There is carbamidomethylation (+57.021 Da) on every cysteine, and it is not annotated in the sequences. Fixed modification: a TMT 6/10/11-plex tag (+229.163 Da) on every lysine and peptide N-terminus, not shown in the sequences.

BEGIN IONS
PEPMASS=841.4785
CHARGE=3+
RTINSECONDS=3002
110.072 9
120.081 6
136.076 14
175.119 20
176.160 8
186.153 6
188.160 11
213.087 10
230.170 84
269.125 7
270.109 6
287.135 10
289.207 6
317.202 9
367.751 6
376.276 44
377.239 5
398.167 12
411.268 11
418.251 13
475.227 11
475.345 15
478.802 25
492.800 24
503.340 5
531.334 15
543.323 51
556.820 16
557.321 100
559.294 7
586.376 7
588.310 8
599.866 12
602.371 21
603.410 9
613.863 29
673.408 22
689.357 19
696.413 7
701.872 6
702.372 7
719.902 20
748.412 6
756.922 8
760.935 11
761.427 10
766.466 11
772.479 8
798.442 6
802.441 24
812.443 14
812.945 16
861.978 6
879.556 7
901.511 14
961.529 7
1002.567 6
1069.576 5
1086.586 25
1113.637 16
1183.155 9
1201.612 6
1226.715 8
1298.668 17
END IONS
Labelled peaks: 376.276 is y1+, 475.345 is y2+, 766.466 is y4+, 879.556 is y5+, 696.413 is y9++, 760.935 is y10++, 317.202 is b1+, 418.251 is b2+, 531.334 is b3+, 602.371 is b4+, 673.408 is b5+, 772.479 is b6+, 1002.567 is b8+, 701.872 is b11++, 586.376 is y3-NH3+, 289.207 is a1+, 503.340 is a3+, 136.076 is immonium Y, 230.170 is tag ion, 702.372 is b11++ M+1
Possible sequences:
- STLAAVTEERDQLLYQVK (99%)
Modifications: only the fixed ones
Theoretical neutral mass: 2521.4157 Da
Explained intensity: 33%
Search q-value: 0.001
From protein: Golgb1 protein (Golgb1, B2RWW2)
Neutral mass: 2521.414 Da
Order not shown by the fragments: T7-E8, R10-D11, Q12-L13, Y15-Q16

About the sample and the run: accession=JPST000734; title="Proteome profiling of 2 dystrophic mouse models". The sample comes from Mus musculus. Conditions of this sample: strain: C57BL/6 background; material: tibialis anterior muscle; health: mixed: healthy and Duchenne muscular dystrophy models; multiplexed genotypes: wild type, mdx, mdx52 (3 mice each); fraction: IEF fraction 64. The digestion used trypsin. How were the spectra acquired? On Q Exactive, using HCD.